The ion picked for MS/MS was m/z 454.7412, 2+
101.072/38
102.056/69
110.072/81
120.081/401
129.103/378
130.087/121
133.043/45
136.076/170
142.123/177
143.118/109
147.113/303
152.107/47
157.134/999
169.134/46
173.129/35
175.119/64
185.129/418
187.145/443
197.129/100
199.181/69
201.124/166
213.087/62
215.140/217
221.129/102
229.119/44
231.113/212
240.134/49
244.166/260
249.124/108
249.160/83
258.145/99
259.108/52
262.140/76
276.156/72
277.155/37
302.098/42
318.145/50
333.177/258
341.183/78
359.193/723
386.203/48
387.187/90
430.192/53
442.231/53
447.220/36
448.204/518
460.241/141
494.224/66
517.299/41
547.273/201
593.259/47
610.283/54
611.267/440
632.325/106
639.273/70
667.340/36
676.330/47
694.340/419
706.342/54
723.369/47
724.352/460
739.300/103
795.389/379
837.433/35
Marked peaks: y1 +K (147.113), y2 +D (262.140), y3 +P (359.193), y4 +T (460.241), y5 +S (547.273), y6 +F (694.340), y7 +T (795.389), b2 +IT (215.140), y1-H2O (129.103), y1-NH3 (130.087), y3-H2O (341.183), y4-H2O (442.231), y6-H2O (676.330), b2-H2O (197.129), a2 (187.145), F immonium (120.081)
Peptide call: ITFSTPDK
Confidence in the match: 99%
Also possible: -
PTMs: none
Mass error: +3.0 ppm
Bond coverage: 7 of 7
Source protein: Hemicentin-1-like (LOC116308725, A0A6P8J4T8)
Order not shown by the fragments: none

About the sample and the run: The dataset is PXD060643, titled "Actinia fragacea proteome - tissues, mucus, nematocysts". The sample was prepared from Actinia fragacea. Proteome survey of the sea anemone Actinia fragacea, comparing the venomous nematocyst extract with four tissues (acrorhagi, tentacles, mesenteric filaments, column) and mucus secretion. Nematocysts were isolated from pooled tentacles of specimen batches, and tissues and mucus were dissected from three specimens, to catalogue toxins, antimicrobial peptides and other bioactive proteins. Conditions of this sample: extract: SDT buffer protein extract, trypsin digest. Proteins were cut into peptides with trypsin. Fragment spectra were generated by HCD and measured on Q Exactive HF.